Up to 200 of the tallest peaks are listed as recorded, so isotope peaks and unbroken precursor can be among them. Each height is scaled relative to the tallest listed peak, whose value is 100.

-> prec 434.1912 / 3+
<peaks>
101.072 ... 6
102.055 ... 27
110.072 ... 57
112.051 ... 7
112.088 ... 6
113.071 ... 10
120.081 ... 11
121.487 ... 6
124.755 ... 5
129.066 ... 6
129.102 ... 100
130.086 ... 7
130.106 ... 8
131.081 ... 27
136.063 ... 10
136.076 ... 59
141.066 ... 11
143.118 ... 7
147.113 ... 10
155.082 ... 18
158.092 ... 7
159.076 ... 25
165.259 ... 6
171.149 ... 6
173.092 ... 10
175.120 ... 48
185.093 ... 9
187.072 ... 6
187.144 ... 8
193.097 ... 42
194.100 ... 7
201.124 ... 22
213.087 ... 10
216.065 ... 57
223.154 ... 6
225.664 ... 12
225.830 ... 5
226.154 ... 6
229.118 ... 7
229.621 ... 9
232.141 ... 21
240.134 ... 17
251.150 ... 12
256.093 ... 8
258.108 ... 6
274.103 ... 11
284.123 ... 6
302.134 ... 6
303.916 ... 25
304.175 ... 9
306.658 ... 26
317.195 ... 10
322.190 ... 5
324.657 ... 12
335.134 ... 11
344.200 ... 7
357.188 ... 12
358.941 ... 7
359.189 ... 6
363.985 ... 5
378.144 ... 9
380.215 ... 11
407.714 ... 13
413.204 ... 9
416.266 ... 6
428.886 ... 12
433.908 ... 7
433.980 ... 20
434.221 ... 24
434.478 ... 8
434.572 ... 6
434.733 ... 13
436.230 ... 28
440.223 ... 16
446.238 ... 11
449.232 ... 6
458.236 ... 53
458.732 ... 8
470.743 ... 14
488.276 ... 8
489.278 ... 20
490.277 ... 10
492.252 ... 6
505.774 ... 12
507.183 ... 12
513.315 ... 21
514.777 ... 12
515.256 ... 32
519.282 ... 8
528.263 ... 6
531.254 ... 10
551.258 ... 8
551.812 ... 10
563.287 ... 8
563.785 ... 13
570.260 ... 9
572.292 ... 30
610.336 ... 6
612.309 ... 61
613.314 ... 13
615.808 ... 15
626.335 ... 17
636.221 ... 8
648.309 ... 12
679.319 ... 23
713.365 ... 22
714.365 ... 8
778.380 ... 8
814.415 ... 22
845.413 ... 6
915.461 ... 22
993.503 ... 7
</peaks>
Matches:
#1 QEHEEPDGGFR (90%)
PTMs: none
Mass error: +2.9 ppm
Share of listed intensity explained: 16%
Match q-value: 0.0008
Observed mass: 1299.552 Da
Fragment matches: 110.072 H immonium | 175.120 y1+ | 436.230 y4+ | 102.055 E immonium | 648.309 y6+ | 507.183 b4-NH3+ | 324.657 y6++ | 120.081 F immonium | 304.175 y2-H2O+ | 378.144 b3-NH3+ | 551.258 y5+ | 636.221 b5-NH3+ | 158.092 y1-NH3+ | 258.108 b2+ | 112.088 R-NH3 immonium | 101.072 a1+ | 322.190 y2+
Likely also present: HLKVEADAEKPGPADR (4+, m/z 433.98): 251.150 b2+ | 458.236 y4+ | 515.256 y5+ | 612.309 y6+ | 993.503 b9+

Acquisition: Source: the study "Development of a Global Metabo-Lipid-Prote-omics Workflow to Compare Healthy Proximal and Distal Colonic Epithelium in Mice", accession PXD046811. Sampled organism(s): Mus musculus. Recorded for this sample: genotype: wild type; health: healthy. The protease used was trypsin. The mass spectrometer used was Q Exactive HF-X, with HCD as the fragmentation method.